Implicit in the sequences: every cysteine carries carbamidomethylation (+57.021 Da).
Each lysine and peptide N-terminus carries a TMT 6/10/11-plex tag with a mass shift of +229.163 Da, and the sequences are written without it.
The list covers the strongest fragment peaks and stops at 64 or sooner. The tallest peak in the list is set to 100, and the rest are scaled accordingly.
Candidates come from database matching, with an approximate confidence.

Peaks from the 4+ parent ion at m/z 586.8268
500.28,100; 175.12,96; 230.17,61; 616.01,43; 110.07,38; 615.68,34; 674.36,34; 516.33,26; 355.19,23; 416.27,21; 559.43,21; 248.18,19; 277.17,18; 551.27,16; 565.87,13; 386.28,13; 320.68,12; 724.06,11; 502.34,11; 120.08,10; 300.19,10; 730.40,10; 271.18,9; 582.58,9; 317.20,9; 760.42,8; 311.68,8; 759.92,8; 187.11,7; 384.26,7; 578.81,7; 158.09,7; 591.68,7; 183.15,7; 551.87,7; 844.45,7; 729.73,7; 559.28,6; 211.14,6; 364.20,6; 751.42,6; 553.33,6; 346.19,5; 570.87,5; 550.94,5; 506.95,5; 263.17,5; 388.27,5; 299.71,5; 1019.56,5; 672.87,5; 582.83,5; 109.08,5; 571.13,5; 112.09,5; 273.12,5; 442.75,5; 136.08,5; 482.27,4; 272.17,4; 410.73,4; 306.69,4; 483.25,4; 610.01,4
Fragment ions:
y1: 175.12
y4: 500.28
y11^2+: 759.92
y11^3+: 506.95
b1: 317.20
b2: 416.27
b3: 553.33
b3^2+: 277.17
b4^2+: 320.68
b5^2+: 364.20
b13^3+: 615.68
b16^3+: 724.06
y1-17: 158.09
y2-17: 273.12
y4-18: 482.27
y4-17: 483.25
y11-17^2+: 751.42
y13-17^2+: 844.45
b4-18^2+: 311.68
b5-18^2+: 355.19
b15-17^2+: 1019.56
a2: 388.27
precursor-17^4+: 582.58
internal-PL-28: 183.15
internal-SV: 187.11
internal-PL: 211.14
immonium H: 110.07
immonium R-17: 112.09
cleaved tag: 230.17
precursor-17^4+ 13C: 582.83
b13^3+ 13C: 616.01
y11^2+ 13C: 760.42
Plausible peptides:
1. SVHSSVPLLNSKDPIDR with a sodium ion in place of a proton (+21.982 Da) (unlocalised) [very likely, 90%]
Precursor neutral mass: 2343.278 Da

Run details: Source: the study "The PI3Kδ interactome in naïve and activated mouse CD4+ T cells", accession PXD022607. The specimen is from Mus musculus. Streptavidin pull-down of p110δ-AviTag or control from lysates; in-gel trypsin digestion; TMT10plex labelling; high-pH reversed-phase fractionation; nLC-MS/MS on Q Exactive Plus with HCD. Recorded for this sample: material: CD4+ T cell blasts; extract: streptavidin affinity purification; mixed: p110δ-AviTag vs control pull-down, unstimulated vs TCR-stimulated. The protease here was trypsin. Recorded with HCD fragmentation (instrument: Q Exactive Plus).